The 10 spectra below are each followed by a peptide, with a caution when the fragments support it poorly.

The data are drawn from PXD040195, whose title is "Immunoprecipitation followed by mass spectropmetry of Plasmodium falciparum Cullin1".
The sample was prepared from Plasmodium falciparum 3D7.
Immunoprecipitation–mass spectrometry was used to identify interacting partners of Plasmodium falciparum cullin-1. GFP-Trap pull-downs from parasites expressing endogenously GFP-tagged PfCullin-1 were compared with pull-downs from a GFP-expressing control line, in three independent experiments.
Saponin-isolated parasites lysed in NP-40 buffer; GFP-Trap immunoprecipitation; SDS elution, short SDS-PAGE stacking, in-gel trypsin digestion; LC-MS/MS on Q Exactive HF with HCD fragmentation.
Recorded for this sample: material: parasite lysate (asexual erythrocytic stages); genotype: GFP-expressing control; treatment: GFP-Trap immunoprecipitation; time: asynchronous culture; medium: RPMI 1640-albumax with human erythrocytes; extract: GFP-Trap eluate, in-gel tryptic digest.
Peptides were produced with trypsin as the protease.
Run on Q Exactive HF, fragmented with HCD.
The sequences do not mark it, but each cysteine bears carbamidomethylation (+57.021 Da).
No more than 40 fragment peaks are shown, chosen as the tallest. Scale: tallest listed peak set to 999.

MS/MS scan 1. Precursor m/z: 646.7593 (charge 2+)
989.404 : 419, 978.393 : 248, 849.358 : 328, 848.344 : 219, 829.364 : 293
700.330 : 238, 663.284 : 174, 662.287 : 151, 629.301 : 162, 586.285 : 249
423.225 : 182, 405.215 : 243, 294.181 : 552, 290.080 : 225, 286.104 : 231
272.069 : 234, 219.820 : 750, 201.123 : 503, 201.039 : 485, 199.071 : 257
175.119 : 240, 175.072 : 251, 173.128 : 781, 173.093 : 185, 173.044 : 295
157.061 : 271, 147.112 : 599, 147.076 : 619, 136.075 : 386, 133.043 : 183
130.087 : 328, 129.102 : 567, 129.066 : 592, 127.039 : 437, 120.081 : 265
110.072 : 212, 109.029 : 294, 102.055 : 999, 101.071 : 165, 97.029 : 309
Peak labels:
102.055 → imm(E)
120.081 → imm(F)
129.102 → y1-18
130.087 → y1-17
133.043 → imm(C(cam))
136.075 → imm(Y)
147.076 → a2
147.112 → y1
157.061 → b2-18
175.072 → b2
286.104 → b3-18
294.181 → y2
405.215 → y3-18
423.225 → y3
586.285 → y4
700.330 → y5
829.364 → y6
989.404 → y7
Matches:
* SSECENYEFK (99%)

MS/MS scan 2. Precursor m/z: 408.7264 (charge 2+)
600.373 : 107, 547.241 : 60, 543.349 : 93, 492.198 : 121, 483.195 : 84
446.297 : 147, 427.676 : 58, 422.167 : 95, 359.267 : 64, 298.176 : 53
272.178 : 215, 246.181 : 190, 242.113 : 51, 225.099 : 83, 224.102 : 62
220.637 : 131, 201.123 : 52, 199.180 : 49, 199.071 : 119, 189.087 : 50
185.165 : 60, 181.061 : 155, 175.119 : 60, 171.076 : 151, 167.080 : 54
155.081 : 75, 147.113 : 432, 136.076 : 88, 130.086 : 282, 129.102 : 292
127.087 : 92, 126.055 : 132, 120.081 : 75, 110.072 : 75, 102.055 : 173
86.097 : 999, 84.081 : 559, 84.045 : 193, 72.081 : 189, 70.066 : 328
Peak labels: none made
Matches: none found

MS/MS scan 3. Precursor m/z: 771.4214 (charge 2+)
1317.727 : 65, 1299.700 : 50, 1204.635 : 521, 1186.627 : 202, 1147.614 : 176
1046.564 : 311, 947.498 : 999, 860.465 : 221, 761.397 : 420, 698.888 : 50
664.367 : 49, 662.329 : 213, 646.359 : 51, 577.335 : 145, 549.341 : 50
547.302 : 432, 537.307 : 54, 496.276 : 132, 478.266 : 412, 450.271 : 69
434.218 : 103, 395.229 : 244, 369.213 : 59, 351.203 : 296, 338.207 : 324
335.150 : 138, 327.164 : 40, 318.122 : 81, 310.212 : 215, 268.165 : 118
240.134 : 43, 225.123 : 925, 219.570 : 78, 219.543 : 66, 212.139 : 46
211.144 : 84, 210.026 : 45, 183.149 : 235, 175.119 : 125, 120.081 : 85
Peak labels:
175.119 → y1
183.149 → internal-PI-28
211.144 → internal-PI
225.123 → b2
268.165 → internal-PIG
310.212 → a3
318.122 → y2-17
335.150 → y2
338.207 → b3
369.213 → internal-PIGT
395.229 → b4
434.218 → y3
478.266 → b5-18
496.276 → b5
547.302 → y4
577.335 → b6-18
662.329 → y5
664.367 → b7-18
698.888 → y13-18^2
761.397 → y6
860.465 → y7
947.498 → y8
1046.564 → y9
1147.614 → y10
1186.627 → y11-18
1204.635 → y11
1299.700 → y12-18
1317.727 → y12
Matches:
* [Formyl]-VPIGTVSVVDLVCR (90%)

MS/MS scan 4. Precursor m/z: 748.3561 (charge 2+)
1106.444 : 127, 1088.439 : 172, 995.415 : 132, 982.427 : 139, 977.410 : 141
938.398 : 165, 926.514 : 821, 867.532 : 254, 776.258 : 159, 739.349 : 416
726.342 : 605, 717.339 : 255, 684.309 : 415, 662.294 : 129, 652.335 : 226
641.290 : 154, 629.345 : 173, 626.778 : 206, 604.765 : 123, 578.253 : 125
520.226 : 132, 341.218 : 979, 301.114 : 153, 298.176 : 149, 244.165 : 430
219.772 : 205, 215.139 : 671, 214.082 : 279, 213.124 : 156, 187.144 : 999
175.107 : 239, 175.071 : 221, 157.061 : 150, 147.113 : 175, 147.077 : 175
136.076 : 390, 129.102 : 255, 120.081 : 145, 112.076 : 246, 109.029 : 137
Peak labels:
129.102 → y1-18
147.113 → y1
187.144 → a2
215.139 → b2
244.165 → y2
341.218 → y3
520.226 → y9^2
641.290 → y11^2
739.349 → prec-18^2
Matches:
* TLIEALDTMEPPK and a calcium ion in place of two protons (+37.947 Da), position not fixed by the fragments (40%)

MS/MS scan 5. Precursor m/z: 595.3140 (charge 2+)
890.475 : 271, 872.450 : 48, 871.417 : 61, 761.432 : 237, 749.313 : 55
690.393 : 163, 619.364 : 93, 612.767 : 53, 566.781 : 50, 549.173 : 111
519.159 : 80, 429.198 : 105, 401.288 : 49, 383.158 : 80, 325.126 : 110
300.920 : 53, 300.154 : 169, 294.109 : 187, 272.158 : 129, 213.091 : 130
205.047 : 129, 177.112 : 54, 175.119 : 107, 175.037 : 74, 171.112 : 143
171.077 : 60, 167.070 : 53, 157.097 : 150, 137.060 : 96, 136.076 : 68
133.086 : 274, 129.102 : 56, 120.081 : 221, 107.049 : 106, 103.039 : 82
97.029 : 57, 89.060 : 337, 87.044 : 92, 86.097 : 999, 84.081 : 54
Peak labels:
86.097 → imm(L/I)
175.119 → y1
272.158 → a3
300.154 → b3
401.288 → y3
429.198 → b4
619.364 → y5
690.393 → y6
761.432 → y7
872.450 → y8-18
890.475 → y8
Matches:
* [Formyl]-SAIEAASMILR (70%)
* S[Formyl]AIEAASMILR (15%)

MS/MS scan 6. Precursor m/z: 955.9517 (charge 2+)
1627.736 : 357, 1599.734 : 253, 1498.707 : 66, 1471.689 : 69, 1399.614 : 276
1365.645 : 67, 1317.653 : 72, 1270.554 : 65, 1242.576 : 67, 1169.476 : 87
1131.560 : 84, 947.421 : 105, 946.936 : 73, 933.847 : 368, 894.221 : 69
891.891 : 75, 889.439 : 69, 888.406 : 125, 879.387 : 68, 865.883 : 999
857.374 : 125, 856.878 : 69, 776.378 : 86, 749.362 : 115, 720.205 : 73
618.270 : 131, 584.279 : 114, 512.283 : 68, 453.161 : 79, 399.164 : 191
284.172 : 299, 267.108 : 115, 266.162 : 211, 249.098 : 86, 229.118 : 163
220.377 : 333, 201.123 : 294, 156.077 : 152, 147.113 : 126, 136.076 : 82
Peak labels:
136.076 → imm(Y)
147.113 → y1
201.123 → a2
229.118 → b2
266.162 → y2-18
284.172 → y2
512.283 → y4
889.439 → y14-18^2
946.936 → prec-18^2
947.421 → prec-17^2
1131.560 → y9
1317.653 → y10
1399.614 → b11
1599.734 → a13
1627.736 → b13
Matches:
* DLSDYWNQLLEVEHK and a sodium ion in place of a proton (+21.982 Da), position not fixed by the fragments (90%)

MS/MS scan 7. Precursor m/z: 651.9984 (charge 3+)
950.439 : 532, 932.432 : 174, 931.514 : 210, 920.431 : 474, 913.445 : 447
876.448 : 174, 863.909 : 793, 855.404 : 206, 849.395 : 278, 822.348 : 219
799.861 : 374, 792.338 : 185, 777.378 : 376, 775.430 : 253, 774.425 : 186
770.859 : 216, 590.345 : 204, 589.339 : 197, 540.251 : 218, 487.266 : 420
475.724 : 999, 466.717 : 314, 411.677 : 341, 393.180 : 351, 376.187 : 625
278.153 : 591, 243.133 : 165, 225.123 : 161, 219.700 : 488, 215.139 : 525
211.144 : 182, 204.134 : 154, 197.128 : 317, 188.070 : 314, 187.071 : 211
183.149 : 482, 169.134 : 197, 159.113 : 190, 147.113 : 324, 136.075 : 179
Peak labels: none made
Matches: no peptide assigned

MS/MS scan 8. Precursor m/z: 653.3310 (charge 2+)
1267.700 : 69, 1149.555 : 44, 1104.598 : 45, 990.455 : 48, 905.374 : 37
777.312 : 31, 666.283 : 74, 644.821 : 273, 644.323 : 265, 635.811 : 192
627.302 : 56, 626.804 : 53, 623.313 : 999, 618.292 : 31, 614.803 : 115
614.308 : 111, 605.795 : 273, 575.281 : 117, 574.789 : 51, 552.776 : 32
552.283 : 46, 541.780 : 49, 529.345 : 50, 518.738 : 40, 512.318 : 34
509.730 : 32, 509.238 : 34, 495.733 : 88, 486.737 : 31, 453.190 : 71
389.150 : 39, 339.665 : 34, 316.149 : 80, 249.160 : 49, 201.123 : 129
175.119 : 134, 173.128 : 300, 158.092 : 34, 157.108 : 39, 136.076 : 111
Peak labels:
136.076 → imm(Y)
157.108 → y1-18
158.092 → y1-17
175.119 → y1
249.160 → a2
339.665 → y5-18^2
512.318 → y4-17
529.345 → y4
644.323 → prec-18^2
644.821 → prec-17^2
777.312 → b6
905.374 → b7
Matches:
* YLGYLEQLLR plus a calcium ion in place of two protons (+37.947 Da), site not determined (40%)

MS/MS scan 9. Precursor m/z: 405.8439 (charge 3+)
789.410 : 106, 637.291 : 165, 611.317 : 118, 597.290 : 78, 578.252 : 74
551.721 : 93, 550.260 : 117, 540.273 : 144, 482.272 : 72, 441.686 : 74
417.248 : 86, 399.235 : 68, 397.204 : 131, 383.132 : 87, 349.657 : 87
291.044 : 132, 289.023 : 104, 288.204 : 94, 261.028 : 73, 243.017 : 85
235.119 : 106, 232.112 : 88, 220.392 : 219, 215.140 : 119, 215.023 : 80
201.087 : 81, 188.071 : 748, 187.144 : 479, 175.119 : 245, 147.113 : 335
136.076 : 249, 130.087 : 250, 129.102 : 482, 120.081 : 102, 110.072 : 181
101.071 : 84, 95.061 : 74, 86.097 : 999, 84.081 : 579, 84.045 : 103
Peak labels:
84.045 → imm(E-18)
84.081 → imm(K-17)
86.097 → imm(L/I)
175.119 → y1
288.204 → y2
399.235 → y3-18
417.248 → y3
441.686 → y7-18^2
551.721 → y9^2
Matches:
* ISDSDKDELR with a calcium ion in place of two protons (+37.947 Da) (unlocalised) (75%)

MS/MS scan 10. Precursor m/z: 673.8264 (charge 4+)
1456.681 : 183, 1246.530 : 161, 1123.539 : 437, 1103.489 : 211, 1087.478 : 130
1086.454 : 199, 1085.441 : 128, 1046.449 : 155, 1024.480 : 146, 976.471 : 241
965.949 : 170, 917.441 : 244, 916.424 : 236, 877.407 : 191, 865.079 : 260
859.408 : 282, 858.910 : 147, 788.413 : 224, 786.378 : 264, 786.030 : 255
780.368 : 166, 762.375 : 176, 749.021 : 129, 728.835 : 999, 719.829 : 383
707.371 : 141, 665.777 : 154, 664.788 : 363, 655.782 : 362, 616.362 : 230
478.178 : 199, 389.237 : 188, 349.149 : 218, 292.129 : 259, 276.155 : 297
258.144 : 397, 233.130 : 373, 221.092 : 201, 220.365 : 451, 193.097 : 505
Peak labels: none made
Matches: no confident match